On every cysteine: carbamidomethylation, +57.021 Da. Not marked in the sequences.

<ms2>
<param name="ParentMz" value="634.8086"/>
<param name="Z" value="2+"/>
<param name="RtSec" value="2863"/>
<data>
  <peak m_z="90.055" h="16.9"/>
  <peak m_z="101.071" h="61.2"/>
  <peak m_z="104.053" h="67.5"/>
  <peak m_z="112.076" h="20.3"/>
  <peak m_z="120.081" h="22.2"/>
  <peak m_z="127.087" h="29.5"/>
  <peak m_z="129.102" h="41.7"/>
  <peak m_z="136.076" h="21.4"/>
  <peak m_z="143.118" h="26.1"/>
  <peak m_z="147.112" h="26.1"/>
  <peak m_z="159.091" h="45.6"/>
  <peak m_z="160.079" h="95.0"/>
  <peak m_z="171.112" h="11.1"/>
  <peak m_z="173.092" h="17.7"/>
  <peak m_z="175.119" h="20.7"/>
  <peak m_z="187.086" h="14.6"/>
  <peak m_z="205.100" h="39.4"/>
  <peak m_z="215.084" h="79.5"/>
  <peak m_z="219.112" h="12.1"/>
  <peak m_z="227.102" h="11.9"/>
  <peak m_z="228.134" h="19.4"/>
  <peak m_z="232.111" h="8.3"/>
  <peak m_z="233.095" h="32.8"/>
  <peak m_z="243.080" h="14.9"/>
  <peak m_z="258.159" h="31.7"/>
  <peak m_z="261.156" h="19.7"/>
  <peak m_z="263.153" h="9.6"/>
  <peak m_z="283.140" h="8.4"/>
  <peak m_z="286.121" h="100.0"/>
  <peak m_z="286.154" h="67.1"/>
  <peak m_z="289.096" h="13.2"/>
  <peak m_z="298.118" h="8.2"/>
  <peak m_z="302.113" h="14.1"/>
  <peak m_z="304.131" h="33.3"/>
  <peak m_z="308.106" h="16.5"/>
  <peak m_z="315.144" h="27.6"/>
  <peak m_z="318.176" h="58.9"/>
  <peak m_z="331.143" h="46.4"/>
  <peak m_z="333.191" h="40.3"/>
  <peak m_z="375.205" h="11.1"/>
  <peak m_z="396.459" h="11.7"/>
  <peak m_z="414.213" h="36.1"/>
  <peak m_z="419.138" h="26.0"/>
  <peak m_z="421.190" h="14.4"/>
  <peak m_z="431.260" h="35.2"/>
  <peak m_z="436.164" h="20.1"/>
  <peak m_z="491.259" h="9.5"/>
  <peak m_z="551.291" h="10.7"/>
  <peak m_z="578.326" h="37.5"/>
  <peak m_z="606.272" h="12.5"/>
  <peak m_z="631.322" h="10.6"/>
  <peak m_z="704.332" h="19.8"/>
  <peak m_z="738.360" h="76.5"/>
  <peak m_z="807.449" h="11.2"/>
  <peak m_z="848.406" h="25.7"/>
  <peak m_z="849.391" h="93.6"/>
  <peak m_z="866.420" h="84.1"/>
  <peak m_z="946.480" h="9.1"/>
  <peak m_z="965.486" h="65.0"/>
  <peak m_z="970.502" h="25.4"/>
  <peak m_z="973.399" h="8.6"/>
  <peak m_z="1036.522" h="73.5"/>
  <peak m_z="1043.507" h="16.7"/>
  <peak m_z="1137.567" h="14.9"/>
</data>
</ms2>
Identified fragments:
y1+ +K 147.11
y2+ +N 261.16
y3+ +G 318.18
y4+ +I 431.26
y5+ +F 578.33
y6+ +C 738.36
y7+ +Q 866.42
y8+ +V 965.49
y9+ +A 1036.52
y10+ +T 1137.57
b2+ +MT 233.10
b3+ +A 304.13
y1-H2O+ 129.10
y7-NH3+ 849.39
b2-H2O+ 215.08
b3-H2O+ 286.12
a2+ 205.10
internal AV-CO 143.12
internal AV 171.11
internal TA 173.09
internal VQ 228.13
internal QC 289.10
internal CF 308.11
internal CFI 421.19
internal QCF 436.16
Imm-Q 101.07
Imm-M 104.05
Imm-F 120.08
Candidate: MTAVQCFIGNK
Est. probability: 0.99
Lower-ranked matches: none in contention
Molecular formula: C54H89N15O16S2 | Intensity explained: 60% | Cleavages seen: 10 of 10 | Measured neutral mass: 1267.603 Da | Residues the ladder does not order: none

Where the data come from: Species of origin: Schistosoma mansoni. Experimental condition: material: esophageal fragment of adult worm; time: adult, 45 days after mouse infection. Protease: trypsin. Source instrument: Q Exactive HF.